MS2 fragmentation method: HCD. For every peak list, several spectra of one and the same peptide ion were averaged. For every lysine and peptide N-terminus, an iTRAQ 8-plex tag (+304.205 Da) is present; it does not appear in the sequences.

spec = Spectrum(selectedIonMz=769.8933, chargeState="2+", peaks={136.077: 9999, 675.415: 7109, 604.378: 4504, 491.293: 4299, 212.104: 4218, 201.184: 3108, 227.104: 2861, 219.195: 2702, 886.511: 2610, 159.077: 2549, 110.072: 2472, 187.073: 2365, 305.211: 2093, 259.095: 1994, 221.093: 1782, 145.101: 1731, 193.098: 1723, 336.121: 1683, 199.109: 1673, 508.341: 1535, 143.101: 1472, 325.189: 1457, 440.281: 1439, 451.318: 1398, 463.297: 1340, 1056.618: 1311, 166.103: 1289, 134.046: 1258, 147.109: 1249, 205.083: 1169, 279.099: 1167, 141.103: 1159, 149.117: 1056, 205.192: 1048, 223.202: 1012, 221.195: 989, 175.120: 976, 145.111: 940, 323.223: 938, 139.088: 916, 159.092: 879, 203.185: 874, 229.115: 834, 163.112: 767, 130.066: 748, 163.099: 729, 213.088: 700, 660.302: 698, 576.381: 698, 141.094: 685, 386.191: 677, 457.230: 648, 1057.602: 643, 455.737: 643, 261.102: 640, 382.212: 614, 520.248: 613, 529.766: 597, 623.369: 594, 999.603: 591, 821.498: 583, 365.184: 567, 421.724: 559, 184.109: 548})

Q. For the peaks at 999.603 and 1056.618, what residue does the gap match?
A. Subtraction gives 57.015, which matches the residue mass of glycine (G) (57.021).

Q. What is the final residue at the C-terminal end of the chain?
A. Aspartate (D)

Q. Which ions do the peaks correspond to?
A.
134.05	y1
136.08	Imm-Y
159.09	Imm-W
187.07	y2-H2O
205.08	y2
305.21	tag ion
325.19	internal PNL
336.12	internal GYD
382.21	internal PNLG
463.30	a1
491.29	b1
576.38	a2
604.38	b2
660.30	internal PNLGYD
675.42	b3
886.51	b5
999.60	b6
1056.62	b7

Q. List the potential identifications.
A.
1. WLAPNLGYDAD	99%